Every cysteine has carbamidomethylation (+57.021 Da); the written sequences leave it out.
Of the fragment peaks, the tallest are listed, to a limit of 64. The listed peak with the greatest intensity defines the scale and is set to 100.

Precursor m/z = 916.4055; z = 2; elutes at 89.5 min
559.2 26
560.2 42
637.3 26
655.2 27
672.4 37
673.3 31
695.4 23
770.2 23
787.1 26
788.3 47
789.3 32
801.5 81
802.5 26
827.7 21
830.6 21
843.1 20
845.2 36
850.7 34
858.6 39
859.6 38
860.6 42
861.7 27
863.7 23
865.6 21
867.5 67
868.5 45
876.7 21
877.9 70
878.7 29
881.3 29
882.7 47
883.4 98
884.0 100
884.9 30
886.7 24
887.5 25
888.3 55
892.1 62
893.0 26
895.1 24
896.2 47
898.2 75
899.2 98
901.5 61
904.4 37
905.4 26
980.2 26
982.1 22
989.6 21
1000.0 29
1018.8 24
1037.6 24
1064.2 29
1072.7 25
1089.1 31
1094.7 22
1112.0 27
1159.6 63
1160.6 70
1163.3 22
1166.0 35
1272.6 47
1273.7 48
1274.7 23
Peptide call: DGSGY(+79.97)IDENELDALLK
Confidence: 0.75
Alternative assignments: DGS(+79.97)GYIDENELDALLK, probability 0.25
Too few site-determining ions to place the modification firmly.
Source protein: Calretinin (Calb2, Q08331)
Residues: 210-225
Species: Mus musculus
Measured neutral mass: 1830.796 Da
Peak identities, taking the likeliest candidate:
559.2 26 y5
560.2 42 b5
637.3 26 ?
655.2 27 b6-H2O
672.4 37 y6
673.3 31 ?
695.4 23 ?
770.2 23 b7-H2O
787.1 26 y13²⁺
788.3 47 b7
789.3 32 ?
801.5 81 y7
802.5 26 y7+i
827.7 21 ?
830.6 21 y14²⁺
843.1 20 ?
845.2 36 ?
850.7 34 ?
858.6 39 ?
859.6 38 ?
860.6 42 ?
861.7 27 ?
863.7 23 ?
865.6 21 ?
867.5 67 ?
868.5 45 ?
876.7 21 ?
877.9 70 ?
878.7 29 ?
881.3 29 ?
882.7 47 ?
883.4 98 ?
884.0 100 ?
884.9 30 ?
886.7 24 ?
887.5 25 ?
888.3 55 ?
892.1 62 ?
893.0 26 ?
895.1 24 ?
896.2 47 ?
898.2 75 ?
899.2 98 ?
901.5 61 ?
904.4 37 ?
905.4 26 ?
980.2 26 ?
982.1 22 ?
989.6 21 ?
1000.0 29 ?
1018.8 24 ?
1037.6 24 ?
1064.2 29 ?
1072.7 25 ?
1089.1 31 ?
1094.7 22 ?
1112.0 27 ?
1159.6 63 y10
1160.6 70 ?
1163.3 22 ?
1166.0 35 ?
1272.6 47 y11
1273.7 48 ?
1274.7 23 ?

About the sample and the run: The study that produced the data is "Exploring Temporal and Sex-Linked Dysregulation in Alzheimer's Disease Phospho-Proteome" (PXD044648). Taxon: Mus musculus. Global hippocampal phosphoproteome profiling of the 5XFAD familial Alzheimer's disease mouse model versus wild-type mice across three ages (three, six and nine months) with equal numbers of males and females. These runs belong to the nine-month time point. Sample conditions: material: hippocampus; time: 9 months of age; extract: TiO2-enriched phosphopeptides. The enzyme used for digestion was trypsin. For these measurements the instrument was LTQ Orbitrap Elite and fragmentation was done by CID. Fragments were measured at unit resolution, so match them within 0.5 m/z.